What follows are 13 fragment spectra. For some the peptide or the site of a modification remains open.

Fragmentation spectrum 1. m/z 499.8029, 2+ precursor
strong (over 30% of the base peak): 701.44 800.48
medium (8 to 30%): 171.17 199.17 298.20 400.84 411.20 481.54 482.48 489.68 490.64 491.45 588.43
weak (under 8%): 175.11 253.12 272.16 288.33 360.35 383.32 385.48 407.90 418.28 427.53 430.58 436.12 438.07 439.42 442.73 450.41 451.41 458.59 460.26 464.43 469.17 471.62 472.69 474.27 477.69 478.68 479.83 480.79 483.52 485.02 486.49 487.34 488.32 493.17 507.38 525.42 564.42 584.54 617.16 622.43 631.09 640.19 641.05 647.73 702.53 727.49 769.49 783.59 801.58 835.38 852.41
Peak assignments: y7 = 800.48, y6 = 701.44, y5 = 588.43, precursor-H2O²⁺ = 490.64, y7²⁺ = 400.84, b2 = 199.17, a2 = 171.17, b3 = 298.20, b4 = 411.20, b8 = 852.41, y7 13C = 801.58, y3 = 360.35, y4 = 474.27, b6-NH3 = 622.43, a4 = 383.32, y8²⁺ = 450.41, y6 13C = 702.53
Candidate peptides: {"VVVLNNNVK": 0.98}

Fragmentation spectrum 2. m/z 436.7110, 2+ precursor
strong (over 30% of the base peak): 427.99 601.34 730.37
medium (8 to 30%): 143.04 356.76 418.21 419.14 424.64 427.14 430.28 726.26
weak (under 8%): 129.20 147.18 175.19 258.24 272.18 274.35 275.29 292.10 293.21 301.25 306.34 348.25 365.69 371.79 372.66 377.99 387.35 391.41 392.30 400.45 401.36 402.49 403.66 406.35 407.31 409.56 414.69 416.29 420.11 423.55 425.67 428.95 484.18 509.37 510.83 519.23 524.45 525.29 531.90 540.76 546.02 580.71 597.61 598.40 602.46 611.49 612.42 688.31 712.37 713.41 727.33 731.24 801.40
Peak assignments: y5 = 730.37, precursor-H2O²⁺ = 427.99, y4 = 601.34, b6 = 726.26, y5-H2O²⁺ = 356.76, b2 = 143.04, b4-NH3 = 418.21, y5²⁺ = 365.69, y2 = 275.29, b3 = 272.18, y1 = 147.18, y5 13C = 731.24, y6 = 801.40, b6 13C = 727.33, b5 = 598.40, y5-NH3 = 713.41, y2-NH3 = 258.24, y5-H2O = 712.37, y1-H2O = 129.20, y4 13C = 602.46
Candidate peptides: {"AAEYYQK": 0.70, "another sequence or form": 0.30}

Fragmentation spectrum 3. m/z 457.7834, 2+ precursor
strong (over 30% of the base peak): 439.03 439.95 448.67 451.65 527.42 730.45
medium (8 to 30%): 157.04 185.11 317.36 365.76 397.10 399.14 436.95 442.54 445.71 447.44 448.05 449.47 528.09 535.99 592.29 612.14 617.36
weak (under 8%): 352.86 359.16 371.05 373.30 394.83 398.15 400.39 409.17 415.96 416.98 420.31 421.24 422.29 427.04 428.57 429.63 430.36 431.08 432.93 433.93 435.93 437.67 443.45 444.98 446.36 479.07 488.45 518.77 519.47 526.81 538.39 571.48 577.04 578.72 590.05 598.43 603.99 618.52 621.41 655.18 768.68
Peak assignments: no assignments
Candidate peptides: unknown

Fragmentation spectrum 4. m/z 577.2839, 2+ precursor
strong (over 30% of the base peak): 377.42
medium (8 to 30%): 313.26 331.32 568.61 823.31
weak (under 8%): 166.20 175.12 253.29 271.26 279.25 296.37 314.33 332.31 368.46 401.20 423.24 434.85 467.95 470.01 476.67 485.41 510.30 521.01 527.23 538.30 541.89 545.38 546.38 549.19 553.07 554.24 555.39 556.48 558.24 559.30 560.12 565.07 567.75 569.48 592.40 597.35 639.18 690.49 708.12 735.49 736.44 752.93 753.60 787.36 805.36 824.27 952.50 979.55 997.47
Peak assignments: y6²⁺ = 377.42, y2 = 331.32, precursor-H2O²⁺ = 568.61, b8 = 823.31, y2-H2O = 313.26, b8-H2O = 805.36, b8 13C = 824.27, b9 = 979.55, y1 = 175.12, y6-NH3 = 736.44, y6 = 753.60, b6 = 545.38, y8-NH3 = 952.50
Candidate peptides: {"ALTDGSYDRR": 0.98}

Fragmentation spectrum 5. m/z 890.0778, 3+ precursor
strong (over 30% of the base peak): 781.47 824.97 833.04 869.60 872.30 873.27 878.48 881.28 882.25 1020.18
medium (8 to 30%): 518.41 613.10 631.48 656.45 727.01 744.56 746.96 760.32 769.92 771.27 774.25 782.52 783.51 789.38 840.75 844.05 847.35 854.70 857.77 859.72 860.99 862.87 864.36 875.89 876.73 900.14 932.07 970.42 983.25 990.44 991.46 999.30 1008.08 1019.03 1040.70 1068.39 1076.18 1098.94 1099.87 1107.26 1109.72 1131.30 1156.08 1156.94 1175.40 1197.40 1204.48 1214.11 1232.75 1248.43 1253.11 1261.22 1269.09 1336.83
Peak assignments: no assignments
Candidate peptides: no peptide assigned

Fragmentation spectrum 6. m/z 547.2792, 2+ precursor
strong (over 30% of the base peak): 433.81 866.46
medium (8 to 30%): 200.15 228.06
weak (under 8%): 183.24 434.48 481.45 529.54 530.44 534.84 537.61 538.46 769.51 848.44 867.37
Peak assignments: no assignments
Candidate peptides: unassigned

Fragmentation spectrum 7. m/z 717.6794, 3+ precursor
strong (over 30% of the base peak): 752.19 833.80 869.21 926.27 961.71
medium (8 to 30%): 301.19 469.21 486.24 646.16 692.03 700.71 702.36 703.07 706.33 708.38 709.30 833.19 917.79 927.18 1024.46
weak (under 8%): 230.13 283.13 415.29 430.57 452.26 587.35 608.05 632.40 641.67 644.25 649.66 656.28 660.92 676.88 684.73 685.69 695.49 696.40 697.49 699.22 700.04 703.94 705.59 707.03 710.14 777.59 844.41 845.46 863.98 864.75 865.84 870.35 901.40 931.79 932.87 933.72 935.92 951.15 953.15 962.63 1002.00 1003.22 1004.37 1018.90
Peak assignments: y15²⁺ = 833.80, y17²⁺ = 926.27, y18²⁺ = 961.71, y16²⁺ = 869.21, y14²⁺ = 752.19, y13²⁺ = 702.36, b5 = 486.24, y12²⁺ = 646.16, b3 = 301.19, b5-NH3 = 469.21, b2 = 230.13, b19²⁺ = 1003.22, b4 = 415.29, b3-H2O = 283.13, b8-NH3 = 844.41
Candidate peptides: {"NDANAYVINAYTSAAHAWAK": 0.90}

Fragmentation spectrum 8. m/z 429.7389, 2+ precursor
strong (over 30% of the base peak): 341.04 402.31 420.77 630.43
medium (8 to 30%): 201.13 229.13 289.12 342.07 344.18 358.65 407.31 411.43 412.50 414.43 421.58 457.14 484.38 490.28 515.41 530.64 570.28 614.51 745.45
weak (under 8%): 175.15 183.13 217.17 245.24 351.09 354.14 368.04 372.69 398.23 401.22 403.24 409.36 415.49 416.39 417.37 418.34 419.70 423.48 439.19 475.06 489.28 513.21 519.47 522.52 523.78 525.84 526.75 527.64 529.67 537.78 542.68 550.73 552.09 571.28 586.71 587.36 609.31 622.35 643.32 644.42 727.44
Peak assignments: precursor-H2O²⁺ = 420.77, y5 = 630.43, y3 = 402.31, y6 = 745.45, b2 = 229.13, y2 = 289.12, b4 = 457.14, y4 = 515.41, b3 = 344.18, a2 = 201.13, b5 = 570.28, b4-H2O = 439.19, y1 = 175.15, y6-H2O = 727.44, y3 13C = 403.24
Candidate peptides: {"IDDLLNR": 0.65, "IDDILNR": 0.30}
I/L variants: identical fragment masses.

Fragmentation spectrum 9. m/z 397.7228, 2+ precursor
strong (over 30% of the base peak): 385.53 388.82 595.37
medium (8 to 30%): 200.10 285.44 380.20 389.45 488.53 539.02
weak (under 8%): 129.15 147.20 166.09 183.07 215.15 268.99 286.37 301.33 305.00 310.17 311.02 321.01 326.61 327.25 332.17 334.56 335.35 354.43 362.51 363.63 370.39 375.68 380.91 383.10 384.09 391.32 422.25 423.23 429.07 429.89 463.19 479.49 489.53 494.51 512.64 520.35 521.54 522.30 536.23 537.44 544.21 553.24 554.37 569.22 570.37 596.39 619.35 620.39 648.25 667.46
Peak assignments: no assignments
Candidate peptides: no peptide assigned

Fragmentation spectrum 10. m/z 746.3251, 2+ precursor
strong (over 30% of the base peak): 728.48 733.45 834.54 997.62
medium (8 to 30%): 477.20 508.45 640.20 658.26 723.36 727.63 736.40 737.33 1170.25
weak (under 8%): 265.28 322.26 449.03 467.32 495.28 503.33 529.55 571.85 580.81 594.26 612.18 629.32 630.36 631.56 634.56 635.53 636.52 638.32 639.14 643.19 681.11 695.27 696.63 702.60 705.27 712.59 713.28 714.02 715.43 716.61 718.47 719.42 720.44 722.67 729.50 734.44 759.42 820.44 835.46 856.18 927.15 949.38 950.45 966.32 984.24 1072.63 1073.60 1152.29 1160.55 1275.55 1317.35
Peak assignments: no assignments
Candidate peptides: no peptide assigned

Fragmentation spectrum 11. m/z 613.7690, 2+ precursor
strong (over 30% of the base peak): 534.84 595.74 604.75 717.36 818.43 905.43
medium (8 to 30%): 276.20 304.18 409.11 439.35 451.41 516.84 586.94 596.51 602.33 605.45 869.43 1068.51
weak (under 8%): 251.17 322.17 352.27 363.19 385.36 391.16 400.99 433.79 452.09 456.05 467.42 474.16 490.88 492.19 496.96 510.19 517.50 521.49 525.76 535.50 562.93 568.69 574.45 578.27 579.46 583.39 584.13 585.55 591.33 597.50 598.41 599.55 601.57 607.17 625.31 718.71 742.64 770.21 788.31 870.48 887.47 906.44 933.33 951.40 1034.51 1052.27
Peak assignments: no assignments
Candidate peptides: unidentified

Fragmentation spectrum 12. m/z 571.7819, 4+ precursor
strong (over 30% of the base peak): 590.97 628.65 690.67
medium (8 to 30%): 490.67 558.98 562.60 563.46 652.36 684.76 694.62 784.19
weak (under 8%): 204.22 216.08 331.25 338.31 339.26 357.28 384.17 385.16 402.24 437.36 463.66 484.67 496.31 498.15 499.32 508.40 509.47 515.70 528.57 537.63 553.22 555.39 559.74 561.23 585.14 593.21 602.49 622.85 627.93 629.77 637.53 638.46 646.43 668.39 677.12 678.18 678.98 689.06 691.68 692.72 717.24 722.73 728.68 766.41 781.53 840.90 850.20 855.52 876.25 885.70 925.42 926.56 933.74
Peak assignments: no assignments
Candidate peptides: not identified

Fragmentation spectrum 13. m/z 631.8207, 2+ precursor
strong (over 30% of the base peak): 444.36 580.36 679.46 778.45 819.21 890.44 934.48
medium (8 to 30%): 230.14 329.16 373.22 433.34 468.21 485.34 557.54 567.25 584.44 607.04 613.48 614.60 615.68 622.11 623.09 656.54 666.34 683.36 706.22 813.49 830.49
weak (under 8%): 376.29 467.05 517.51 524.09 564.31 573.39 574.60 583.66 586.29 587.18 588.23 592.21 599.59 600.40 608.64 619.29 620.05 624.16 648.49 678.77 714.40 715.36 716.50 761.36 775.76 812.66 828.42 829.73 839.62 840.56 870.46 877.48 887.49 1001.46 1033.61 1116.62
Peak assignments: no assignments
Candidate peptides: not identified

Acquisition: Species in the dataset: Bathymodiolus thermophilus and Bathymodiolus azoricus. For digestion, trypsin was used. Fragments were measured at unit resolution, so match them within 0.5 m/z.